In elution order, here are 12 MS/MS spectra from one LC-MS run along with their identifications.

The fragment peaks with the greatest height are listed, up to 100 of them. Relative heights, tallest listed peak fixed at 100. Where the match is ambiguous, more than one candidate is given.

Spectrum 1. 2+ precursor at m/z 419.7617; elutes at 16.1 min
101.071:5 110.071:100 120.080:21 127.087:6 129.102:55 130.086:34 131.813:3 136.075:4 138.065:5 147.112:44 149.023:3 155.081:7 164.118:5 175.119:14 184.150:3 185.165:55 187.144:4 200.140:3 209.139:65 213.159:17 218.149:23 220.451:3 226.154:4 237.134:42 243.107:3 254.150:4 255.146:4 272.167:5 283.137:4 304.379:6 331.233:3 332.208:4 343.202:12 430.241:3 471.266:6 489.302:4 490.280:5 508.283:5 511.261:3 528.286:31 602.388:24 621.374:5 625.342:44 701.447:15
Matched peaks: 147.112 (y1 +K), 218.149 (y2 +A), 331.233 (y3 +L), 489.302 (y5 +GT), 602.388 (y6 +I), 701.447 (y7 +V), 237.134 (b2 +HV), 508.283 (b5 +IGT), 621.374 (b6 +L), 129.102 (y1-H2O), 130.086 (y1-NH3), 200.140 (y2-H2O), 332.208 (b3-H2O), 490.280 (b5-H2O), 209.139 (a2), 185.165 (internal VI-CO), 213.159 (internal VI), 110.071 (immonium H)
Best candidate: HVIGTLAK
Certainty: confident, 99%
Close rivals: none close

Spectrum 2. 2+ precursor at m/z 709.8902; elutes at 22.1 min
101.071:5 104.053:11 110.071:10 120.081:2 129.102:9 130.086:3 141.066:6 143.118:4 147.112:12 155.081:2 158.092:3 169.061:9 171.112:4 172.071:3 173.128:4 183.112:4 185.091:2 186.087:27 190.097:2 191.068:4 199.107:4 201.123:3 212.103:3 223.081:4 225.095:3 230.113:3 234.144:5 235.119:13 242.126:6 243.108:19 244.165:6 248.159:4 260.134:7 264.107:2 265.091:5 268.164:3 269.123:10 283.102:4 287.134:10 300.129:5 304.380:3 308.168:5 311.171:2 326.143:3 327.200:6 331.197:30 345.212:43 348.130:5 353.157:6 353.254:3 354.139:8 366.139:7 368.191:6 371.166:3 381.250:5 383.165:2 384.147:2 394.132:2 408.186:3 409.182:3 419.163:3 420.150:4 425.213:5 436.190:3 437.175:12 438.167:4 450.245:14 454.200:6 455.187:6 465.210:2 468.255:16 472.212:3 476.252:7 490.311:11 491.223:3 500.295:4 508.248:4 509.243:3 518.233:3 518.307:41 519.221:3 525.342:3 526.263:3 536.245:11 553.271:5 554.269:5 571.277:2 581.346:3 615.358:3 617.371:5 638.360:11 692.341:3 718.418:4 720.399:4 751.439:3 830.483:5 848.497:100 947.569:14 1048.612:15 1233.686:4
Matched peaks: 147.112 (y1 +K), 234.144 (y2 +S), 331.197 (y3 +P), 468.255 (y4 +H), 638.360 (y6 +GI), 751.439 (y7 +I), 848.497 (y8 +P), 947.569 (y9 +V), 1048.612 (y10 +T), 1233.686 (y12 +GQ), 186.087 (b2 +AN), 243.108 (b3 +G), 371.166 (b4 +Q), 472.212 (b5 +T), 571.277 (b6 +V), 129.102 (y1-H2O), 130.086 (y1-NH3), 450.245 (y4-H2O), 830.483 (y8-H2O), 169.061 (b2-NH3), 225.095 (b3-H2O), 353.157 (b4-H2O), 354.139 (b4-NH3), 454.200 (b5-H2O), 455.187 (b5-NH3), 553.271 (b6-H2O), 158.092 (a2), 143.118 (internal IG-CO), 171.112 (internal IG), 172.071 (internal NG), 173.128 (internal TV-CO), 183.112 (internal TV-H2O), 185.091 (internal PS), 201.123 (internal TV), 212.103 (internal QT-H2O), 230.113 (internal QT), 235.119 (internal HP), 268.164 (internal PIG), 269.123 (internal GQT-H2O), 287.134 (internal GQT), 300.129 (internal NGQ), 381.250 (internal PIGI), 518.307 (internal PIGIH), 615.358 (internal PIGIHP), 101.071 (immonium Q), 110.071 (immonium H)
Best candidate: ANGQTVPIGIHPSK
Certainty: confident, 99%
Close rivals: none close

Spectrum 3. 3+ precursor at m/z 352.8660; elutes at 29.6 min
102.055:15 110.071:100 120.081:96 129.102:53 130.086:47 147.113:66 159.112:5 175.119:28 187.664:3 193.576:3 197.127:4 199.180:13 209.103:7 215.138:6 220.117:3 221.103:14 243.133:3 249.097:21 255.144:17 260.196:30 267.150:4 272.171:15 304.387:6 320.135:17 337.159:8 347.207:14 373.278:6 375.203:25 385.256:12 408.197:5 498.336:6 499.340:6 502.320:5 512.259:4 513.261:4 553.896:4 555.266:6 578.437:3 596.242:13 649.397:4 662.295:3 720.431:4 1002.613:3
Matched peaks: 147.113 (y1 +K), 260.196 (y2 +L), 373.278 (y3 +L), 502.320 (y4 +E), 649.397 (y5 +F), 720.431 (y6 +A), 337.159 (b3 +AQH), 408.197 (b4 +A), 555.266 (b5 +F), 129.102 (y1-H2O), 130.086 (y1-NH3), 320.135 (b3-NH3), 209.103 (internal HA), 215.138 (internal EL-CO), 243.133 (internal EL), 102.055 (immonium E), 110.071 (immonium H), 120.081 (immonium F)
Best candidate: AQHAFELLK
Certainty: confident, 99%
Close rivals: none close

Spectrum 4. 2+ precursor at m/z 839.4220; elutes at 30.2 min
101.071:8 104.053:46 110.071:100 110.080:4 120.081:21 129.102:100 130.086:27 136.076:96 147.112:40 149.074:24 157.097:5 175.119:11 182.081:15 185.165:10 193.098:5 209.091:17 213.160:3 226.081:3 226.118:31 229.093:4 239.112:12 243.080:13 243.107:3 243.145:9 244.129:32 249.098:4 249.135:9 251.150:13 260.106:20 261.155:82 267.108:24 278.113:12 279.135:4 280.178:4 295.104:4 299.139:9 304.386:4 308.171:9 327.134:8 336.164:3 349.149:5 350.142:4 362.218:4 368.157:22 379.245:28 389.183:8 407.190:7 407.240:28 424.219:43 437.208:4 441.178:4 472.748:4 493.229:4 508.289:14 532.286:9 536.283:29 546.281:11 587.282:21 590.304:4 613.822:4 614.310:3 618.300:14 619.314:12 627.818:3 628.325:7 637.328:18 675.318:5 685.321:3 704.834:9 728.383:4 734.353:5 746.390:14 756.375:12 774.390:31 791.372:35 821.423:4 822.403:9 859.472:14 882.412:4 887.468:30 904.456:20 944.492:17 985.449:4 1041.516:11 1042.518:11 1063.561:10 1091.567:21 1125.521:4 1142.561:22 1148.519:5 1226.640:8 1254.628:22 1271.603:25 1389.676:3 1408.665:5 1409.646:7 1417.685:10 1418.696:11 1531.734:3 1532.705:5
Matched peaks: 147.112 (y1 +K), 261.155 (y2 +N), 424.219 (y3 +Y), 587.282 (y4 +Y), 734.353 (y5 +F), 791.372 (y6 +G), 904.456 (y7 +L), 1041.516 (y8 +H), 1142.561 (y9 +T), 1271.603 (y10 +E), 1408.665 (y11 +H), 704.834 (y11²⁺), 157.097 (b2 +VG), 407.240 (b4 +IH), 536.283 (b5 +E), 637.328 (b6 +T), 774.390 (b7 +H), 887.468 (b8 +L), 944.492 (b9 +G), 472.748 (b9²⁺), 1091.567 (b10 +F), 546.281 (b10²⁺), 1254.628 (b11 +Y), 627.818 (b11²⁺), 1417.685 (b12 +Y), 1531.734 (b13 +N), 130.086 (y1-NH3), 243.145 (y2-H2O), 244.129 (y2-NH3), 407.190 (y3-NH3), 619.314 (b6-H2O), 756.375 (b7-H2O), 129.102 (a2), 379.245 (a4), 508.289 (a5), 746.390 (a7), 859.472 (a8), 1063.561 (a10), 239.112 (internal TH), 249.098 (internal HE-H2O), 251.150 (internal IH), 267.108 (internal HE), 278.113 (internal YN), 299.139 (internal YY-CO), 308.171 (internal GIH), 327.134 (internal YY), 368.157 (internal HET), 441.178 (internal YYN), 110.071 (immonium H), 120.081 (immonium F), 136.076 (immonium Y), 1042.518 (y8 iso1), 1418.696 (b12 iso1)
Best candidate: VGIHETHLGFYYNK
Certainty: confident, 99%
Close rivals: none close

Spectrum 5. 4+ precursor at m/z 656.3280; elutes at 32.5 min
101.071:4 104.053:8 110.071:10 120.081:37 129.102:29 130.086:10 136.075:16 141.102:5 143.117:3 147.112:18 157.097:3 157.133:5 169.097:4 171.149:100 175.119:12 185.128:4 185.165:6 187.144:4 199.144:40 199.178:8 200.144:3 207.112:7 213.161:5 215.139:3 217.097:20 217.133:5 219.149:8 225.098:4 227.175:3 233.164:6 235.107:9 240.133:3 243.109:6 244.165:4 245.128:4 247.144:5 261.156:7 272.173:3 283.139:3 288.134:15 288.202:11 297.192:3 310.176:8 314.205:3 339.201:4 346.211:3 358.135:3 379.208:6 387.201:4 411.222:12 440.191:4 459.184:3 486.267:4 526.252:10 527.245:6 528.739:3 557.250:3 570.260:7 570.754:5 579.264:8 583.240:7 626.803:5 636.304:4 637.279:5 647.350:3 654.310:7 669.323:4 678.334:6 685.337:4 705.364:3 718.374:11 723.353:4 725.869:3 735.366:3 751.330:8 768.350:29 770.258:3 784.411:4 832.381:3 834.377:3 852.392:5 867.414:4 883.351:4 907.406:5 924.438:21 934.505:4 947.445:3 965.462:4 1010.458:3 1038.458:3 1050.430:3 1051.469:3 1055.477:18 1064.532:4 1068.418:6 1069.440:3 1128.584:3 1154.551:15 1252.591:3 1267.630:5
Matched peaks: 147.112 (y1 +K), 310.176 (y2 +Y), 411.222 (y3 +T), 526.252 (y4 +D), 654.310 (y5 +Q), 768.350 (y6 +N), 867.414 (y7 +V), 924.438 (y8 +G), 1055.477 (y9 +M), 1154.551 (y10 +V), 1267.630 (y11 +I), 199.144 (b2 +VV), 346.211 (b3 +F), 678.334 (b13²⁺), 784.411 (b15²⁺ +IV), 129.102 (y1-H2O), 130.086 (y1-NH3), 636.304 (y5-H2O), 637.279 (y5-NH3), 751.330 (y6-NH3), 907.406 (y8-NH3), 1038.458 (y9-NH3), 486.267 (b5-H2O), 669.323 (b13-H2O²⁺), 725.869 (b14-H2O²⁺), 171.149 (a2), 141.102 (internal AP-CO), 157.097 (internal GV), 169.097 (internal AP), 185.165 (internal IV-CO), 187.144 (internal TI-CO), 207.112 (internal FS-CO), 213.161 (internal IV), 215.139 (internal TI), 217.097 (internal FS-H2O), 219.149 (internal VF-CO), 225.098 (internal SH), 235.107 (internal FS), 240.133 (internal APA), 243.109 (internal NQ), 247.144 (internal VF), 297.192 (internal PAK), 314.205 (internal TIV), 358.135 (internal NQD), 459.184 (internal NQDT), 527.245 (internal PAKDD), 101.071 (immonium Q), 104.053 (immonium M), 110.071 (immonium H), 120.081 (immonium F), 136.075 (immonium Y)
Best candidate: VVFSAPAKDDSHTIVMGVNQDTYK
Certainty: confident, 99%
Close rivals: none close

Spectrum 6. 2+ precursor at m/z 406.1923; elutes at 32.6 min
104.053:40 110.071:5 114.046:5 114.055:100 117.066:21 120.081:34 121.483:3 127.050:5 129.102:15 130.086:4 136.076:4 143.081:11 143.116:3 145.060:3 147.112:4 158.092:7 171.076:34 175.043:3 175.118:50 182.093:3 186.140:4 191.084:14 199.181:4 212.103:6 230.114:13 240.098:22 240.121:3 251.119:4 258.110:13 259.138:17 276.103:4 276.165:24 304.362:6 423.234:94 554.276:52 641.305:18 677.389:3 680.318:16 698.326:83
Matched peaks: 175.118 (y1 +R), 276.165 (y2 +T), 423.234 (y3 +F), 554.276 (y4 +M), 641.305 (y5 +S), 698.326 (y6 +G), 114.055 (b1 +[Acetyl]-A), 171.076 (b2 +G), 258.110 (b3 +S), 158.092 (y1-NH3), 259.138 (y2-NH3), 680.318 (y6-H2O), 240.098 (b3-H2O), 143.081 (a2), 230.114 (a3), 117.066 (internal GS-CO), 127.050 (internal GS-H2O), 145.060 (internal GS), 104.053 (immonium M), 120.081 (immonium F)
Best candidate: [Acetyl]-AGSMFTR
Certainty: confident, 99%
Close rivals: none close

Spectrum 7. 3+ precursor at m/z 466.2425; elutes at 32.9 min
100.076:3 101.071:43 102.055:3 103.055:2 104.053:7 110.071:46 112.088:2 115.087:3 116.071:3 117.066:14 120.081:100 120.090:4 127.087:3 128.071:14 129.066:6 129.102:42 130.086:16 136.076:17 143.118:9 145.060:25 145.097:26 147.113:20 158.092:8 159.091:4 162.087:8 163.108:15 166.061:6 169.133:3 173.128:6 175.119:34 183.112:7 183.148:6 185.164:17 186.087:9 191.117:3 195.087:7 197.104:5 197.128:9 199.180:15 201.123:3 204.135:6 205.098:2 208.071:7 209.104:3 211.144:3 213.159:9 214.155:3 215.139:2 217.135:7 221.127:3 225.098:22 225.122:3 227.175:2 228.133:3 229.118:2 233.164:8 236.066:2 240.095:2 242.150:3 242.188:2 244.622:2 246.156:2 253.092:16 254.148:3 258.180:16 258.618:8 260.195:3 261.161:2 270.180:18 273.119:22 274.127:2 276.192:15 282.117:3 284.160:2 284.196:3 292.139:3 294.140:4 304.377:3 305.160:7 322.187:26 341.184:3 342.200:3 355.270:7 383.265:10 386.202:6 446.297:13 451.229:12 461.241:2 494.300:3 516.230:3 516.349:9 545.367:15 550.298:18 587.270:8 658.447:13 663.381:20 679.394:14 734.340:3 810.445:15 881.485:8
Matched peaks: 175.119 (y1 +R), 322.187 (y2 +F), 451.229 (y3 +E), 550.298 (y4 +V), 663.381 (y5 +L), 810.445 (y6 +F), 881.485 (y7 +A), 225.098 (b2 +SH), 282.117 (b3 +G), 516.230 (b5 +PH), 258.618 (b5²⁺), 587.270 (b6 +A), 294.140 (b6²⁺), 734.340 (b7 +F), 158.092 (y1-NH3), 305.160 (y2-NH3), 197.104 (a2), 292.139 (internal HGP), 342.200 (internal LVE), 102.055 (immonium E), 110.071 (immonium H), 112.088 (immonium R-NH3), 120.081 (immonium F)
Best candidate: SHGPHAFLVEFR
Certainty: confident, 99%
Close rivals: none close

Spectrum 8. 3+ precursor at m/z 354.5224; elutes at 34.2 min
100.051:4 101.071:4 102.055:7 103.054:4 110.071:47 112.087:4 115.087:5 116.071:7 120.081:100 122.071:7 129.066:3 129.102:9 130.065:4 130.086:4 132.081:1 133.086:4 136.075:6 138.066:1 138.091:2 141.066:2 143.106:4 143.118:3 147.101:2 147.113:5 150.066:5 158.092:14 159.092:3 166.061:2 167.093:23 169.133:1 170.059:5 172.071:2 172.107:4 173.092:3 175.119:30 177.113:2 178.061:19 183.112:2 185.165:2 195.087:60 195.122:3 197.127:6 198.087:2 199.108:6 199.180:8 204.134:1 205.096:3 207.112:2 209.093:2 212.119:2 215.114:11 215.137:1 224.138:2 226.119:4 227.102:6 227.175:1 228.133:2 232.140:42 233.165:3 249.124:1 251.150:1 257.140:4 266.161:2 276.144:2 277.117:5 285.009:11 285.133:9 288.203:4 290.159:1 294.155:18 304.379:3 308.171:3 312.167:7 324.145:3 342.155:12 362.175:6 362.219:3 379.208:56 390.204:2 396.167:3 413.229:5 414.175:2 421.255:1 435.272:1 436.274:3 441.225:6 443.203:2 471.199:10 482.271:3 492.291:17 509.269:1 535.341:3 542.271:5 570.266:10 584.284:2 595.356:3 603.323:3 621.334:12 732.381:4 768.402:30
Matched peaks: 175.119 (y1 +R), 232.140 (y2 +G), 379.208 (y3 +F), 492.291 (y4 +L), 621.334 (y5 +E), 768.402 (y6 +F), 294.155 (b3 +VGH), 441.225 (b4 +F), 570.266 (b5 +E), 158.092 (y1-NH3), 215.114 (y2-NH3), 603.323 (y5-H2O), 276.144 (b3-H2O), 129.102 (a2), 266.161 (a3), 413.229 (a4), 542.271 (a5), 167.093 (internal GH-CO), 195.087 (internal GH), 205.096 (internal FG), 249.124 (internal FE-CO), 257.140 (internal HF-CO), 277.117 (internal FE), 285.133 (internal HF), 342.155 (internal GHF), 390.204 (internal FEL), 396.167 (internal HFE-H2O), 414.175 (internal HFE), 471.199 (internal GHFE), 102.055 (immonium E), 110.071 (immonium H), 112.087 (immonium R-NH3), 120.081 (immonium F)
Best candidate: VGHFELFGR
Certainty: confident, 99%
Close rivals: none close

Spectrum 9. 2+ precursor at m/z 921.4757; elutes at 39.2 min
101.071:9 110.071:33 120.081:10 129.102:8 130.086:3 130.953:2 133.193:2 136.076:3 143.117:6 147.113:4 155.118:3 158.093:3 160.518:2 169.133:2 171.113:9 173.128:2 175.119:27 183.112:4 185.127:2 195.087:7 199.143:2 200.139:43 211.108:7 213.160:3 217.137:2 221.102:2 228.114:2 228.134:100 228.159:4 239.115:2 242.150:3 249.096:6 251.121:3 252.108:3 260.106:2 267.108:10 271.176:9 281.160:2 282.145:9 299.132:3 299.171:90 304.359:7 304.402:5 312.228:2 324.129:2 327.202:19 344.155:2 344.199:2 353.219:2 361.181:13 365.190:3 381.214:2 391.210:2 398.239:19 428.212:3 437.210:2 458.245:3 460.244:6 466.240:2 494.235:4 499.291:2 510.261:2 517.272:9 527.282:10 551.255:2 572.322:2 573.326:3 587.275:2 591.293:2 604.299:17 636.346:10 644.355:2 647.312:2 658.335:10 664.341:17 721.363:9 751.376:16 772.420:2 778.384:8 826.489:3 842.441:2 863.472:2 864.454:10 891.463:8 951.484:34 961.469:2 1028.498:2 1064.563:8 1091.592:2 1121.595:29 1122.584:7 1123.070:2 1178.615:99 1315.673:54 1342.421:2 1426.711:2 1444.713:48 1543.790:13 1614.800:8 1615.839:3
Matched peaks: 175.119 (y1 +R), 361.181 (y3 +GE), 517.272 (y5 +GV), 604.299 (y6 +S), 751.376 (y7 +F), 864.454 (y8 +L), 951.484 (y9 +S), 1064.563 (y10 +L), 1121.595 (y11 +G), 1178.615 (y12 +G), 1315.673 (y13 +H), 658.335 (y13²⁺), 1444.713 (y14 +E), 1543.790 (y15 +V), 228.134 (b2 +NL), 299.171 (b3 +A), 398.239 (b4 +V), 527.282 (b5 +E), 664.341 (b6 +H), 721.363 (b7 +G), 778.384 (b8 +G), 891.463 (b9 +L), 1091.592 (b11 +SL), 158.093 (y1-NH3), 344.155 (y3-NH3), 587.275 (y6-NH3), 1426.711 (y14-H2O), 211.108 (b2-NH3), 281.160 (b3-H2O), 282.145 (b3-NH3), 381.214 (b4-NH3), 510.261 (b5-NH3), 647.312 (b6-NH3), 961.469 (b10-NH3), 200.139 (a2), 271.176 (a3), 636.346 (a6), 863.472 (a9), 143.117 (internal AV-CO), 171.113 (internal AV), 185.127 (internal LA), 195.087 (internal HG), 239.115 (internal EH-CO), 249.096 (internal EH-H2O), 252.108 (internal HGG), 267.108 (internal EH), 324.129 (internal EHG), 365.190 (internal HGGL), 110.071 (immonium H), 120.081 (immonium F)
Best candidate: NLAVEHGGLSLFSGVGER
Certainty: confident, 99%
Close rivals: none close

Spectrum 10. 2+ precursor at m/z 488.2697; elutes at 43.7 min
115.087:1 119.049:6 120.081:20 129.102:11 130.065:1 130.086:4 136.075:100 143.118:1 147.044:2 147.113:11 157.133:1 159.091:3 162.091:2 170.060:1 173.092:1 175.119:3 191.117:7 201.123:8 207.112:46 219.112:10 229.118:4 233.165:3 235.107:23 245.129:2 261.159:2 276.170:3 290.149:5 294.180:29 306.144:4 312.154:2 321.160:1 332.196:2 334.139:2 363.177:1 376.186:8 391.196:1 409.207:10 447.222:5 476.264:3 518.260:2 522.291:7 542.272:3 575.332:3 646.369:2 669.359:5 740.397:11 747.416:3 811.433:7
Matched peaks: 175.119 (y1 +R), 363.177 (y3 +MG), 476.264 (y4 +L), 575.332 (y5 +V), 646.369 (y6 +A), 747.416 (y7 +T), 229.118 (b2 +DI), 312.154 (b3-H2O), 201.123 (a2)
Best candidate: DITAVLMGR
Certainty: fairly confident, 90%
Close rivals: none close

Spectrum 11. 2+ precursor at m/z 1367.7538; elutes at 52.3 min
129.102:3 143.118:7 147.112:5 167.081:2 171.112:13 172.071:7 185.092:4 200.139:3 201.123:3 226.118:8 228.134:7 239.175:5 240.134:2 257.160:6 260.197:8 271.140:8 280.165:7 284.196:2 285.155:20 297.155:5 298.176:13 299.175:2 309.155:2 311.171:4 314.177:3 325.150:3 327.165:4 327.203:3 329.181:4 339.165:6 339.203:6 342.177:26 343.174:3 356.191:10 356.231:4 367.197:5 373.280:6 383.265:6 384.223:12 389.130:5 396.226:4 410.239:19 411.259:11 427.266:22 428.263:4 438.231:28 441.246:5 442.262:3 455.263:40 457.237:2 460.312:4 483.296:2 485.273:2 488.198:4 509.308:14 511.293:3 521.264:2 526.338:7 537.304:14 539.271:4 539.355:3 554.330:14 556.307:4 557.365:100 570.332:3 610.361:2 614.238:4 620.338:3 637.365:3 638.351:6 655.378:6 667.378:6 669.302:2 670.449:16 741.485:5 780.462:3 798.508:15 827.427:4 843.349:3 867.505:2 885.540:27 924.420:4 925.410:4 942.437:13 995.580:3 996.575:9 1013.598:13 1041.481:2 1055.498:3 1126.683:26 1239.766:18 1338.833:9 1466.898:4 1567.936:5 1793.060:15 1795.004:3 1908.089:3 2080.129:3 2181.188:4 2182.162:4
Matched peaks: 147.112 (y1 +K), 260.197 (y2 +L), 373.280 (y3 +L), 460.312 (y4 +S), 557.365 (y5 +P), 670.449 (y6 +L), 741.485 (y7 +A), 798.508 (y8 +G), 885.540 (y9 +S), 1013.598 (y10 +Q), 1126.683 (y11 +L), 1239.766 (y12 +I), 1338.833 (y13 +V), 1466.898 (y14 +Q), 1567.936 (y15 +T), 1793.060 (y17 +PQ), 1908.089 (y18 +D), 2080.129 (y20 +GD), 2181.188 (y21 +T), 171.112 (b2 +AV), 228.134 (b3 +G), 342.177 (b4 +N), 455.263 (b5 +I), 554.330 (b6 +V), 655.378 (b7 +T), 827.427 (b9 +GD), 129.102 (y1-H2O), 539.355 (y5-H2O), 995.580 (y10-H2O), 996.575 (y10-NH3), 325.150 (b4-NH3), 438.231 (b5-NH3), 537.304 (b6-NH3), 637.365 (b7-H2O), 638.351 (b7-NH3), 143.118 (a2), 200.139 (a3), 427.266 (a5), 526.338 (a6), 167.081 (internal PS-H2O), 172.071 (internal GN), 185.092 (internal PS), 201.123 (internal VT), 226.118 (internal PQ), 271.140 (internal VGN), 280.165 (internal LPS-H2O), 285.155 (internal GNI), 298.176 (internal LPS), 309.155 (internal PQT-H2O), 311.171 (internal TQV-H2O), 327.165 (internal PQT), 327.203 (internal NIV), 329.181 (internal TQV), 339.203 (internal GALP), 384.223 (internal VGNI), 389.130 (internal TGDD), 411.259 (internal LPSL), 442.262 (internal TQVI), 457.237 (internal QTQV), 667.378 (internal PQTQVI)
Best candidate: AVGNIVTGDDPQTQVILQSGALPSLLK
Certainty: confident, 99%
Close rivals: none close

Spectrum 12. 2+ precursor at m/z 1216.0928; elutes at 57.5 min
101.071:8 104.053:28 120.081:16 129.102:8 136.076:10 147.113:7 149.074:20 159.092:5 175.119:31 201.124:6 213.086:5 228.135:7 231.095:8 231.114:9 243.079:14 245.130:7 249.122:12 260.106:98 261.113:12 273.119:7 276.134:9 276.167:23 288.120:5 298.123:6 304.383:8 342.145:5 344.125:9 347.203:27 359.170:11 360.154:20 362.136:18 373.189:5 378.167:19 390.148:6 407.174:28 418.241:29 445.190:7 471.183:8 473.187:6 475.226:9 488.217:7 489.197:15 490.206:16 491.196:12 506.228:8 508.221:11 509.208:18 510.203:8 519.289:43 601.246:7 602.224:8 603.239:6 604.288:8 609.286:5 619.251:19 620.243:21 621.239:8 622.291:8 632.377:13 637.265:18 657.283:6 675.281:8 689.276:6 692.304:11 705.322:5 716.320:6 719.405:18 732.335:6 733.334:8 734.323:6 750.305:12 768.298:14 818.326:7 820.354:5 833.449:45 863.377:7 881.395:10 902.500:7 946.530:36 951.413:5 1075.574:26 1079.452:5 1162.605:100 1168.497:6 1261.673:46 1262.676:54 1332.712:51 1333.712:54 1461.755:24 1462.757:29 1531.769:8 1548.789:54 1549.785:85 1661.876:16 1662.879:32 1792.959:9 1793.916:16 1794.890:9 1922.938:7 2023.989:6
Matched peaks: 175.119 (y1 +R), 276.167 (y2 +T), 347.203 (y3 +A), 418.241 (y4 +A), 519.289 (y5 +T), 632.377 (y6 +L), 719.405 (y7 +S), 833.449 (y8 +N), 946.530 (y9 +I), 1075.574 (y10 +E), 1162.605 (y11 +S), 1261.673 (y12 +V), 1332.712 (y13 +A), 1461.755 (y14 +E), 734.323 (b13-H2O²⁺), 360.154 (internal FTE-H2O), 378.167 (internal FTE), 104.053 (immonium M), 120.081 (immonium F), 1262.676 (y12 iso1), 1333.712 (y13 iso1), 1462.757 (y14 iso1)
Best candidate: M[Oxidation]KFTEM[Oxidation]LGEAVSEINSLTAATR
Certainty: confident, 99%
Close rivals: none close

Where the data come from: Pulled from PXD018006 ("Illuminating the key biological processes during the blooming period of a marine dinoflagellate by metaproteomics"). Origin (species): Prorocentrum donghaiense. Sample details: material: cells (field phytoplankton); setting: coastal sea, dinoflagellate bloom area; extract: tryptic peptides, high-pH reversed-phase fraction. For digestion, trypsin was used. Acquisition: HCD on Q Exactive HF.